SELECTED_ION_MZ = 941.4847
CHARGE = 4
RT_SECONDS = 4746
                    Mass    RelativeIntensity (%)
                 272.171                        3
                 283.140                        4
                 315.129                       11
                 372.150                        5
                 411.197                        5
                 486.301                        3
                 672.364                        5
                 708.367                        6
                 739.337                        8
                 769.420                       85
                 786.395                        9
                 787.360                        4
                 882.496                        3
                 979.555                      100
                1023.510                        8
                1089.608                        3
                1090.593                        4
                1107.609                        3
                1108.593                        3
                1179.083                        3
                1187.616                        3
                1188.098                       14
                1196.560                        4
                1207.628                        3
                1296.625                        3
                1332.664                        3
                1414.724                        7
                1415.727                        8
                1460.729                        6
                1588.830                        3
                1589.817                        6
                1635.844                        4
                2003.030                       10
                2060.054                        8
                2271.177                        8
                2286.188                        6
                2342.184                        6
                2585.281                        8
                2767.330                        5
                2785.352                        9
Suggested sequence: (+42.01)-SNAGPGNVPLHFVQKPPFTVEDPNAQPIPGETIPR
Match confidence: 0.90
Formula: C170H260N46O51
Explained intensity: 74%
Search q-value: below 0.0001
Protein: AMP-dependent synthetase/ligase domain-containing protein (SMACR_06345, A0A8S8ZZZ0)
Location: 2-36
Species: Sordaria macrospora
Neutral mass: 3761.910 Da
Ion assignments: y2 at 272.171 | internal-PNA at 283.140 | b3 at 315.129 | b4 at 372.150 | internal-PNAQ at 411.197 | y4 at 486.301 | y6 at 672.364 | b8 at 739.337 | y7 at 769.420 | b15-NH3++ at 786.395 | y8 at 882.496 | y9 at 979.555 | y10-H2O at 1089.608 | y10-NH3 at 1090.593 | y10 at 1107.609 | b22-NH3++ at 1179.083 | y22-NH3++ at 1207.628 | b13 at 1332.664 | b14 at 1460.729 | b15 at 1588.830 | y19-H2O at 2060.054 | y21-NH3 at 2286.188 | b24 at 2585.281 | b26-NH3 at 2767.330

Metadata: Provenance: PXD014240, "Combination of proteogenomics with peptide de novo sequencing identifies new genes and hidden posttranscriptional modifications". Source species: Sordaria macrospora. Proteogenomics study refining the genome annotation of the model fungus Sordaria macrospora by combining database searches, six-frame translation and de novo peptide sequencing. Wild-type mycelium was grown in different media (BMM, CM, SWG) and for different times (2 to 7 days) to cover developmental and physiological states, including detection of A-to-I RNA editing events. The sample: strain: R19027 (wild type); genotype: wild type; genome: PRJNA391581; material: mycelium; time: 7 days; medium: BMM liquid medium; method: trypsin digestion, pH 8. Proteins were subjected to digestion with trypsin.